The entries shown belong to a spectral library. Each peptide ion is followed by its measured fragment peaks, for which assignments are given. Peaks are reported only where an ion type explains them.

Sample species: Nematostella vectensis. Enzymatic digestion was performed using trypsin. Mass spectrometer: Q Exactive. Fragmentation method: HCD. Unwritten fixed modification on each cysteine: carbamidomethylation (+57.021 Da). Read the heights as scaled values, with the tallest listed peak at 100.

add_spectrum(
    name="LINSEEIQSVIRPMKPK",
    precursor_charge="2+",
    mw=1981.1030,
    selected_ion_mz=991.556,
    m_z=[147.112, 199.181, 202.082, 226.155, 227.176, 228.133, 244.166, 259.090, 313.113, 331.122, 341.217, 346.121, 357.195, 372.177, 372.260, 410.242, 428.249, 444.207, 460.165, 513.296, 539.278, 557.293, 600.354, 668.327, 669.308, 686.335, 756.453, 799.410, 821.445, 861.458, 869.544, 869.953, 878.472, 918.510, 935.010, 968.603, 982.550, 983.050, 1055.639, 1096.560, 1166.666, 1183.694, 1296.774, 1382.757, 1425.815, 1641.879, 1738.945, 1755.930],
    intensity=[16.7, 48.9, 10.2, 28.9, 33.3, 6.1, 100.0, 6.6, 8.5, 17.5, 25.1, 4.3, 8.6, 6.1, 8.9, 7.2, 7.1, 5.6, 20.3, 22.2, 10.1, 19.0, 36.0, 7.8, 17.0, 44.8, 58.3, 7.7, 18.4, 5.6, 38.4, 23.6, 55.3, 6.7, 6.8, 23.7, 43.8, 82.7, 72.2, 7.3, 7.7, 80.8, 49.2, 27.9, 31.2, 10.2, 51.5, 7.5],
    ann=["y1", "a2", "internal-NS", "y2-18", "b2", "internal-IN", "y2", "internal-EE", "internal-NSE-18", "internal-NSE", "b3", "internal-SEE", "internal-PMK", "internal-EEI", "y3", "b4-18", "b4", "internal-INSE", "internal-NSEE", "internal-RPMK", "b5-18", "b5", "y5", "b6-18", "b6-17", "b6", "y6", "b7", "y14^2+", "b15-17^2+", "y7", "y15-17^2+", "y15^2+", "b16^2+", "y16^2+", "y8", "precursor-18^2+", "precursor-17^2+", "y9", "b10-17", "y10-17", "y10", "y11", "b12", "y12", "y14", "b15", "y15"]
)
Estimated probability: 0.99

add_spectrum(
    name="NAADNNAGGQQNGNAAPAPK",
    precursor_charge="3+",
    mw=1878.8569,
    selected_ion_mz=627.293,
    m_z=[130.086, 147.113, 158.093, 169.061, 169.098, 172.071, 186.088, 226.154, 239.113, 240.098, 243.109, 244.166, 257.125, 300.131, 314.146, 315.202, 344.121, 371.166, 372.152, 412.255, 415.156, 468.182, 469.165, 483.293, 486.194, 554.332, 583.214, 600.240, 654.249, 668.376, 671.279, 711.273, 725.393, 728.304, 822.410, 839.439, 950.472, 967.497, 1192.556, 1209.592],
    intensity=[3.9, 5.7, 40.2, 11.3, 3.1, 3.9, 54.5, 18.7, 3.8, 15.3, 17.2, 96.0, 17.6, 3.1, 5.3, 14.7, 6.0, 4.7, 5.6, 100.0, 6.1, 10.8, 3.0, 33.4, 13.2, 27.1, 12.2, 17.4, 15.6, 13.2, 14.8, 11.4, 41.4, 4.4, 13.0, 40.7, 18.6, 6.1, 4.5, 9.5],
    ann=["y1-17", "y1", "a2", "b2-17", "internal-AP", "internal-NG", "b2", "y2-18", "b3-18", "b3-17", "internal-QN", "y2", "b3", "internal-NNA", "internal-GQQ", "y3", "internal-DNN", "internal-QQN", "b4", "y4", "internal-ADNN", "b5-18", "b5-17", "y5", "b5", "y6", "b6-17", "b6", "b7-17", "y7", "b7", "b8-17", "y8", "b8", "y9-17", "y9", "y10-17", "y10", "y13-17", "y13"]
)
Estimated probability: 0.99

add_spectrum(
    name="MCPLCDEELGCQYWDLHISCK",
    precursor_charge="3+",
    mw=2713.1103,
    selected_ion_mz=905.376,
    m_z=[264.084, 292.079, 307.142, 366.178, 371.174, 394.176, 486.201, 507.259, 534.149, 644.315, 744.288, 757.407, 808.352, 840.392, 872.426, 969.423, 1026.950, 1058.503, 1106.958, 1212.032, 1221.568, 1349.616, 1679.775],
    intensity=[32.9, 84.8, 10.7, 9.7, 34.6, 83.2, 35.6, 36.7, 9.0, 57.5, 31.2, 48.2, 35.6, 12.7, 61.2, 9.6, 9.7, 70.7, 29.8, 100.0, 36.3, 12.2, 22.1],
    ann=["a2", "b2", "y2", "internal-DLH", "internal-CPL", "y3", "internal-PLCD", "y4", "internal-CDEE", "y5", "internal-PLCDEE", "y6", "y19^3+", "y13^2+", "y7", "y15^2+", "y16^2+", "y8", "y17^2+", "y19^2+", "y9", "y10", "y13"]
)
Estimated probability: 0.99

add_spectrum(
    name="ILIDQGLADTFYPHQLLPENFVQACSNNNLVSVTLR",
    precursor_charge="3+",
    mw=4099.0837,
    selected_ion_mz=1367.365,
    m_z=[288.203, 301.113, 341.146, 342.203, 357.179, 389.251, 414.201, 455.285, 470.259, 476.260, 488.212, 488.320, 575.352, 587.282, 589.347, 640.368, 674.421, 715.338, 753.437, 787.504, 901.548, 939.512, 1015.593, 1073.026, 1081.540, 1129.630, 1131.582, 1216.666, 1327.168, 1350.681, 1358.662, 1375.712, 1376.699, 1447.728, 1457.235, 1457.746, 1558.760, 1575.792, 1638.808, 1639.305, 1674.328, 1674.834, 1712.852, 1713.870, 1759.374, 1759.870, 1821.915, 1822.917, 1825.925, 1880.905, 1939.004, 2162.077],
    intensity=[11.9, 9.8, 21.3, 11.5, 15.6, 68.7, 8.6, 10.8, 16.6, 9.3, 12.9, 14.6, 100.0, 12.6, 22.1, 27.9, 34.2, 13.7, 12.6, 14.6, 13.2, 5.6, 19.4, 11.1, 27.1, 15.2, 11.0, 47.1, 7.7, 12.9, 14.1, 31.0, 92.8, 74.4, 8.2, 18.7, 15.1, 63.5, 10.9, 36.0, 16.6, 54.8, 12.0, 16.4, 12.4, 38.0, 5.5, 8.9, 17.9, 9.2, 46.9, 49.8],
    ann=["y2", "internal-DQG", "internal-PEN", "internal-LID", "internal-IDQ", "y3", "internal-IDQG", "b4", "internal-LIDQ", "internal-PHQL", "internal-PENF", "y4", "y5", "internal-PENFV", "internal-PHQLL", "b6", "y6", "internal-PENFVQ", "b7", "y7", "y8", "b9", "y9", "y19-17^2+", "y19^2+", "y10", "b20-17^2+", "y11", "b23^2+", "b12", "y12-18", "y24^2+", "y12", "b13", "y25^2+", "y25^2+ iso1", "y14-17", "y14", "y28^2+", "y28^2+ iso1", "y29^2+", "y15", "b15", "b30^2+", "y31^2+", "y31^2+ iso1", "y16", "y16 iso1", "b16", "y33^2+", "b17", "y19"]
)
Estimated probability: 0.99

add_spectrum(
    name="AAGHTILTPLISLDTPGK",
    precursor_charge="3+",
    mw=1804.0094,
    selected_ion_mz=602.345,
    m_z=[129.102, 130.086, 143.081, 147.113, 155.082, 171.113, 173.129, 181.097, 183.114, 183.149, 186.124, 187.108, 187.144, 199.108, 201.123, 204.134, 211.144, 215.139, 217.082, 229.118, 283.176, 301.187, 309.165, 324.228, 337.160, 384.225, 402.235, 417.195, 420.197, 422.737, 431.743, 438.208, 488.282, 499.249, 517.261, 520.804, 523.300, 533.284, 551.294, 612.338, 630.345, 636.380, 646.365, 664.379, 699.366, 717.377, 737.428, 765.424, 812.449, 830.460, 862.478, 943.544, 957.552, 975.561, 1040.598],
    intensity=[13.7, 4.5, 3.1, 12.4, 4.3, 7.6, 14.2, 3.7, 2.6, 36.7, 3.5, 2.6, 2.8, 8.5, 15.3, 12.5, 34.3, 5.2, 3.4, 3.4, 8.4, 100.0, 4.7, 5.1, 7.2, 4.0, 27.1, 4.3, 4.5, 19.8, 15.0, 13.1, 3.2, 6.3, 20.6, 11.1, 6.9, 12.7, 21.4, 2.6, 18.7, 3.4, 6.5, 19.3, 8.9, 72.9, 2.8, 31.6, 5.2, 43.5, 2.9, 8.1, 4.3, 19.8, 10.1],
    ann=["y1-18", "y1-17", "b2", "y1", "internal-PG", "internal-TP-28", "internal-IS-28", "internal-TP-18", "internal-IS-18", "internal-PL-28", "y2-18", "y2-17", "internal-TI-28", "internal-TP", "internal-IS", "y2", "internal-PL", "internal-TI", "internal-DT", "internal-LD", "y3-18", "y3", "a4", "internal-PLI", "b4", "y4-18", "y4", "internal-SLDT", "b5-18", "b9-18^2+", "b9^2+", "b5", "b10^2+", "y5-18", "y5", "y10^2+", "a6", "b6-18", "b6", "y6-18", "y6", "a7", "b7-18", "b7", "y7-18", "y7", "a8", "b8", "y8-18", "y8", "b9", "y9", "b10-18", "b10", "y10"]
)
Estimated probability: 0.99

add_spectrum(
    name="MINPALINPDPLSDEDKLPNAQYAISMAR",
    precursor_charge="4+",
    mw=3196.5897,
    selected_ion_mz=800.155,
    m_z=[228.134, 245.131, 282.180, 283.141, 327.129, 359.175, 377.194, 395.267, 396.225, 411.199, 464.229, 509.307, 510.239, 527.261, 577.312, 611.302, 623.323, 640.348, 648.351, 657.273, 707.018, 736.405, 753.433, 811.411, 850.446, 867.484, 939.473, 954.956, 1010.493, 1011.497, 1051.025, 1051.515, 1060.027, 1166.073, 1221.605, 1334.685],
    intensity=[21.8, 25.8, 20.0, 22.6, 17.8, 27.5, 5.5, 6.5, 26.9, 5.8, 36.0, 28.9, 5.0, 21.0, 36.7, 14.2, 20.4, 51.1, 59.3, 4.6, 15.1, 11.7, 24.1, 61.2, 6.6, 21.7, 16.0, 28.7, 5.1, 17.5, 6.2, 16.1, 65.0, 13.4, 100.0, 15.1],
    ann=["internal-IN", "b2", "internal-PAL", "internal-NPA", "internal-NPD", "b3", "y3", "internal-PALI", "internal-INPA", "internal-PNAQ", "y4", "internal-PALIN", "b5-17", "b5", "y5", "y11^2+", "b6-17", "b6", "y6", "internal-PLSDED", "y19^3+", "b7-17", "b7", "y7", "b8-17", "b8", "y8", "y17^2+", "y9", "y18^2+", "y19-18^2+", "y19-17^2+", "y19^2+", "y21^2+", "y11", "y12"]
)
Estimated probability: 0.99